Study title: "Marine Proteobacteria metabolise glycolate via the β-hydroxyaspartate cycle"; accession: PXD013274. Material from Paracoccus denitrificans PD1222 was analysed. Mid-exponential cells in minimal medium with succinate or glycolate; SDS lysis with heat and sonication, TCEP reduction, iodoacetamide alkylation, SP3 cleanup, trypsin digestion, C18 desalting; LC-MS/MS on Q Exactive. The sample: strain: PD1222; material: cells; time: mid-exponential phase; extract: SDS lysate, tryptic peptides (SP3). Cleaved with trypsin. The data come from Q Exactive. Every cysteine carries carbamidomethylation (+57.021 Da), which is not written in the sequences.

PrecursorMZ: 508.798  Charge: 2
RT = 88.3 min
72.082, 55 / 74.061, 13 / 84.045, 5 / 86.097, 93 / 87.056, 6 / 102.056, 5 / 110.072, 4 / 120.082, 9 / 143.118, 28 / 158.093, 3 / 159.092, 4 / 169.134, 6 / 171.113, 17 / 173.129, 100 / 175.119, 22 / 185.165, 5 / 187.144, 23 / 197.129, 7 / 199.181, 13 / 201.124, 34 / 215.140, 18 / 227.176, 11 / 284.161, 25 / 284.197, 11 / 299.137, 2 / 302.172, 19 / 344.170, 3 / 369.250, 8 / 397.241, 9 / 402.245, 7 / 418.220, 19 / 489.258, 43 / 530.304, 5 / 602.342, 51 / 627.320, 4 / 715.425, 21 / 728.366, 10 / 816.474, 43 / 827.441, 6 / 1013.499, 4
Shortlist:
1. SLTLLAGWR (99%)
Modified residues: none; Molecular formula: C47H77N13O12; Monoisotopic mass: 1015.5815 Da; Backbone bonds with an ion: 6 of 8; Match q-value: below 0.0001; Species: Paracoccus denitrificans; Measured neutral mass: 1015.581 Da; Residues the ladder does not order: S1-L2, G7-W8
Fragment ions: T immonium 74.06, L/I immonium 86.10, y1-NH3+ 158.09, W immonium 159.09, a2+ 173.13, y1+ 175.12, internal-LT-CO 187.14, internal-LT-H2O 197.13, internal-LL-CO 199.18, b2+ 201.12, internal-LT 215.14, internal-LL 227.18, b3-H2O+ 284.16, b3+ 302.17, y2-NH3+ 344.17, b4-H2O+ 397.24, y3+ 418.22, y4+ 489.26, y5+ 602.34, y6+ 715.43, y7+ 816.47